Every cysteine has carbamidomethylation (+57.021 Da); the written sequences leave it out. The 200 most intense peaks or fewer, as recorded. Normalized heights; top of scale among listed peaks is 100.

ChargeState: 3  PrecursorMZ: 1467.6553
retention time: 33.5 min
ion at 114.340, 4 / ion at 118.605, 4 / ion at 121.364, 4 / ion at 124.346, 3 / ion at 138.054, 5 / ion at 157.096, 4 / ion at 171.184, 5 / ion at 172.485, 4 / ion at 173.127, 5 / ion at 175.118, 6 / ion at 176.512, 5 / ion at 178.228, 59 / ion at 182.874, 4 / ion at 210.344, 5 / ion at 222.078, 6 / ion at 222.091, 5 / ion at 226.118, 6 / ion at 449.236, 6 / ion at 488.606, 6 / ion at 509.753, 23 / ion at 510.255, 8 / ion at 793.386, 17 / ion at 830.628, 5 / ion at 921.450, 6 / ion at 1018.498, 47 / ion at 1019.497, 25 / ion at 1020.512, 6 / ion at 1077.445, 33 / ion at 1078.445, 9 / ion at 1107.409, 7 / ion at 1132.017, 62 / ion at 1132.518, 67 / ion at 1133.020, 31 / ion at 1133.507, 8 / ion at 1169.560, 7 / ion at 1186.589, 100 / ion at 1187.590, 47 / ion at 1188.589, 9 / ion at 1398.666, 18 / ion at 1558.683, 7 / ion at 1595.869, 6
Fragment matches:
175.12,y1 +R
449.24,y3 +HH
793.39,y7
921.45,y9 +GA
1018.50,y10 +P
509.75,y10++
1186.59,y12 +PA
1398.67,y14 +PD
1558.68,y15 +C
1132.02,y21++
1107.41,b10
1169.56,y12-NH3
173.13,a2
226.12,internal-PQ
510.26,y10++ isotope
1019.50,y10 isotope
1132.52,y21++ isotope
1133.02,y21++ 2nd isotope
1187.59,y12 isotope
1188.59,y12 2nd isotope
Candidates, best first:
* SLLEDDDM(ox)GDLVDAEEYLVPQQGFFCPDPAPGAGGMVHHR (0.90)
Modifications: oxidation on M8; Precursor mass error: -0.4 ppm; Explained intensity: 73%; Species: Homo sapiens; Measured neutral mass: 4399.944 Da; Order taken from the database: S1-D10, L11-V19, P20-F25, P27-D28, P29-A30, G32-A33, G34-V37

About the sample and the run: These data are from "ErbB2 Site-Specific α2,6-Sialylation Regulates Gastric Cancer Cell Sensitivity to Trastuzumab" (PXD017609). Source organism: Homo sapiens. Experimental condition: material: ErbB2 immunoprecipitate, gel band. Digestion enzyme: trypsin. These are HCD spectra acquired on Orbitrap Fusion.